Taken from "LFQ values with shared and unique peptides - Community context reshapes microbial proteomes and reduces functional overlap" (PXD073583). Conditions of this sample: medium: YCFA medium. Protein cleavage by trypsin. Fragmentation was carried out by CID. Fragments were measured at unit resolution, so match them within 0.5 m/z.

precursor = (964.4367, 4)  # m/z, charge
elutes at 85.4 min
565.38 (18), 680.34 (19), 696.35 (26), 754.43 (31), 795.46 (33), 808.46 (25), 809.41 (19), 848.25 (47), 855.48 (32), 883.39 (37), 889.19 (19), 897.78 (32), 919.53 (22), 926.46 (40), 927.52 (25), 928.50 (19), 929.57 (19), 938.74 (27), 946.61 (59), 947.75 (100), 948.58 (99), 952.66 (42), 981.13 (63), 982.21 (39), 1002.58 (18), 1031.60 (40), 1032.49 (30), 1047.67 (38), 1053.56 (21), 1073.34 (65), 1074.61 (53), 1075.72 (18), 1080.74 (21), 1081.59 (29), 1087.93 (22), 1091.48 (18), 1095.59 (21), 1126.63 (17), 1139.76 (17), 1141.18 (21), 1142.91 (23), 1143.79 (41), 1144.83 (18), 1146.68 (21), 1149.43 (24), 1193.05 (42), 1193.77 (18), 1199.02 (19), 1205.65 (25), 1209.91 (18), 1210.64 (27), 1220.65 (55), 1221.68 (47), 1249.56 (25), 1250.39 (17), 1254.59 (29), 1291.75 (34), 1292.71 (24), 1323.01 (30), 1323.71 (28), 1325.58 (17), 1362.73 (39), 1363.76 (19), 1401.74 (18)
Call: TALESHEDLVDLLEEVTGTDLEDMFDQITDSMDK (very likely)
PTMs: none
Elemental formula: C162H256N38O66S2
Calculated monoisotopic mass: 3853.7285 Da
Cleavages seen: 12 of 33
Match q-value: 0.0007
Species: Butyrivibrio fibrisolvens
Annotation:
696.35,y6
952.66,y16++
981.13,y17++
1031.60,y18++
1209.91,y21++
1323.01,y23++
883.39,b8
1095.59,b10
1210.64,b11
1323.71,b12
848.25,b15++
897.78,b16++
1141.18,b21++
1205.65,b22++